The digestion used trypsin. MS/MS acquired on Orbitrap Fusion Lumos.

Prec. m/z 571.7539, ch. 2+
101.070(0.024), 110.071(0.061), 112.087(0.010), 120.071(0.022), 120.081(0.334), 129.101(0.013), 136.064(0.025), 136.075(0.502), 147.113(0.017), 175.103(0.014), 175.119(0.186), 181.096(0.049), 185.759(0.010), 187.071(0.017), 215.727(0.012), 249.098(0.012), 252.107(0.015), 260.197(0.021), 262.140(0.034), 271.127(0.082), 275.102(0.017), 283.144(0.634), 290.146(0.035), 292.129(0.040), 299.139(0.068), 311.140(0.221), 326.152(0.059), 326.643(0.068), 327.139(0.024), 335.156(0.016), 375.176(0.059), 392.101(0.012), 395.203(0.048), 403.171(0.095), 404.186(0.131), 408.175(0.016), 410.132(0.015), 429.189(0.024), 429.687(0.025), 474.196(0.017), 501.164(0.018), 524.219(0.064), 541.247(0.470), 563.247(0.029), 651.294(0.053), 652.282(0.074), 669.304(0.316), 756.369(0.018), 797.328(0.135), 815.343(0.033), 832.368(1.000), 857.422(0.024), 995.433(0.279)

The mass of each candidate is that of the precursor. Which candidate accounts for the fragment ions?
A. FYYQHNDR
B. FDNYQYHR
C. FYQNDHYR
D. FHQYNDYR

The peptide is FYYQHNDR (A). Compare the matched b and y ions: 11 for A, 2 for B, 5 for C and 4 for D.

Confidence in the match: 0.99
Identified fragments:
m/z 101.070: Q immonium
m/z 110.071: H immonium
m/z 112.087: R-NH3 immonium
m/z 120.081: F immonium
m/z 136.075: Y immonium
m/z 175.119: y1
m/z 252.107: internal HN
m/z 271.127: y4++
m/z 283.144: a2
m/z 290.146: y2
m/z 292.129: internal YQ
m/z 311.140: b2
m/z 326.152: y5-H2O++
m/z 326.643: y5-NH3++
m/z 335.156: y5++
m/z 404.186: y3
m/z 408.175: y6-NH3++
m/z 429.189: internal YQH
m/z 474.196: b3
m/z 524.219: y4-NH3
m/z 541.247: y4
m/z 651.294: y5-H2O
m/z 652.282: y5-NH3
m/z 669.304: y5
m/z 815.343: y6-NH3
m/z 832.368: y6
m/z 995.433: y7